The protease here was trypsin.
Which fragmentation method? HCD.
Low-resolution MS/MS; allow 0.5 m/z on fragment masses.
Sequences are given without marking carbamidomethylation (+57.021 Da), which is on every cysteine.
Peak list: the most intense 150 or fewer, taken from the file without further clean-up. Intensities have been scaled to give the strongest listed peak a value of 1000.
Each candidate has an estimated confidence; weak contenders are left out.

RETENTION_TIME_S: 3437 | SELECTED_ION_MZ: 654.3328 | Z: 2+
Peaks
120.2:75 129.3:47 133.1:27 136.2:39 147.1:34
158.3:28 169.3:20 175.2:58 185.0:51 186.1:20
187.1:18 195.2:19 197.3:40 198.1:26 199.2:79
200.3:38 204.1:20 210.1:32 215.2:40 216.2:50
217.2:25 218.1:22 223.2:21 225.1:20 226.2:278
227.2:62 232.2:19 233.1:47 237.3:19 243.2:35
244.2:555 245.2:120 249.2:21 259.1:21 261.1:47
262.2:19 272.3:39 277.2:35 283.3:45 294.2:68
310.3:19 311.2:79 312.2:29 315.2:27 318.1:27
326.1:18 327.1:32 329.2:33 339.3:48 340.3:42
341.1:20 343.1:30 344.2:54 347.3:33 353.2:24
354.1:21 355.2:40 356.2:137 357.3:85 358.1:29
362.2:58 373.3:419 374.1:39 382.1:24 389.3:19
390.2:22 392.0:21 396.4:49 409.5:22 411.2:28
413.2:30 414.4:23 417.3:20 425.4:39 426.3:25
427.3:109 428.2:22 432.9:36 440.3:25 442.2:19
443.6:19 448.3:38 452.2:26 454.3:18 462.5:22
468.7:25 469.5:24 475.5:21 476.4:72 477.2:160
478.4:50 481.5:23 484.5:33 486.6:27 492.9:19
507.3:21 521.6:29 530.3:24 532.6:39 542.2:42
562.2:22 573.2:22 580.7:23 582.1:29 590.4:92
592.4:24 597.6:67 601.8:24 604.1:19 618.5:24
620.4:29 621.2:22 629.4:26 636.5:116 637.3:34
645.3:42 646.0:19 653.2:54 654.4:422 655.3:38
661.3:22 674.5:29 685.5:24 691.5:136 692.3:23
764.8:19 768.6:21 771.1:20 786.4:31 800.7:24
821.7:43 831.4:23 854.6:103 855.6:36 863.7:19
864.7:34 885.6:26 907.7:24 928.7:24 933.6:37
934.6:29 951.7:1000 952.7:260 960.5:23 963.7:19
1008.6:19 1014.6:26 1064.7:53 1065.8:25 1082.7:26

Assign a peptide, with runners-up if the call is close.
ENIPYTLSASGR
Probability: 99%

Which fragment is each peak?
  136.2 imm. Y
  175.2 y1+
  215.2 y2-NH3+
  216.2 a2+
  226.2 b2-H2O+
  244.2 b2+
  339.3 b3-H2O+
  357.3 b3+
  358.1 b3+ isotope
  373.3 y4-NH3+
  374.1 y4-NH3+ isotope
  477.2 y5+
  478.4 y5+ isotope
  590.4 y6+
  674.5 y7-NH3+
  691.5 y7+
  692.3 y7+ isotope
  854.6 y8+
  855.6 y8+ isotope
  933.6 y9-H2O+
  951.7 y9+
  952.7 y9+ isotope
  1064.7 y10+
  1065.8 y10+ isotope